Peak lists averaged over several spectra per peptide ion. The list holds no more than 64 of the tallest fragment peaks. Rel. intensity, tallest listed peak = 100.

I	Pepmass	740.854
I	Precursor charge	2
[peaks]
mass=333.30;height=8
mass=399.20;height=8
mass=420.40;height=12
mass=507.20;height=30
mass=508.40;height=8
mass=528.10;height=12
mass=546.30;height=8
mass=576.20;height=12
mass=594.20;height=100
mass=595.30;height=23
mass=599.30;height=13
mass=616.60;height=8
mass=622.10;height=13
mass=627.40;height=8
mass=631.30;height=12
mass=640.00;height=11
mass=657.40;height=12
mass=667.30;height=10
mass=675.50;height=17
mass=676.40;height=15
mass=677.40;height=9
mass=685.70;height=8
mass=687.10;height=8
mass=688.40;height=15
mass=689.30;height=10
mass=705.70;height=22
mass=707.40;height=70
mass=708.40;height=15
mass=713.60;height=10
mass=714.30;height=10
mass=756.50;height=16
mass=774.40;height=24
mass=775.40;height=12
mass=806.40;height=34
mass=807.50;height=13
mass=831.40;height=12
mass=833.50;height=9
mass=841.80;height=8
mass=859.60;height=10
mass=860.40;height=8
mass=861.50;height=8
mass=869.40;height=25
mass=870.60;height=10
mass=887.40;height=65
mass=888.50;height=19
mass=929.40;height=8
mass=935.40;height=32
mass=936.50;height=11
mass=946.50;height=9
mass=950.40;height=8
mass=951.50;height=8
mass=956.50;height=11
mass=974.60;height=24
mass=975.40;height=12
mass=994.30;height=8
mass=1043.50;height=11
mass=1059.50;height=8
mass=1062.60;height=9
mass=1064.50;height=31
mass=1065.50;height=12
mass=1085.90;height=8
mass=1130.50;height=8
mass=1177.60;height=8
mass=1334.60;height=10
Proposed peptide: SDTLEEVLSSSGEK (almost certain, 99%)
Mods: none
Chemical formula: C60H101N15O28
Theoretical neutral mass: 1479.6940 Da
Cleavages seen: 11 of 13
Protein match: Uncharacterized protein YqjD (yqjD, P64581)
Protein's organism: Escherichia coli
Assigned peaks: 333.30 is y3, 399.20 is b4-H2O, 420.40 is y4, 507.20 is y5, 508.40 is y5+i, 528.10 is b5-H2O, 546.30 is b5, 576.20 is y6-H2O, 594.20 is y6, 595.30 is y6+i, 640.00 is y12²⁺, 657.40 is b6-H2O, 675.50 is b6, 707.40 is y7, 708.40 is y7+i, 774.40 is b7, 775.40 is b7+i, 806.40 is y8, 807.50 is y8+i, 869.40 is b8-H2O, 870.60 is b8-H2O+i, 887.40 is b8, 888.50 is b8+i, 935.40 is y9, 936.50 is y9+i, 956.50 is b9-H2O, 974.60 is b9, 975.40 is b9+i, 1043.50 is b10-H2O, 1064.50 is y10, 1065.50 is y10+i, 1130.50 is b11-H2O, 1177.60 is y11, 1334.60 is b13

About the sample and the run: The sample was prepared from Escherichia coli. Fragment ions were generated by CID. The fragment scans are low resolution (about ±0.5 m/z).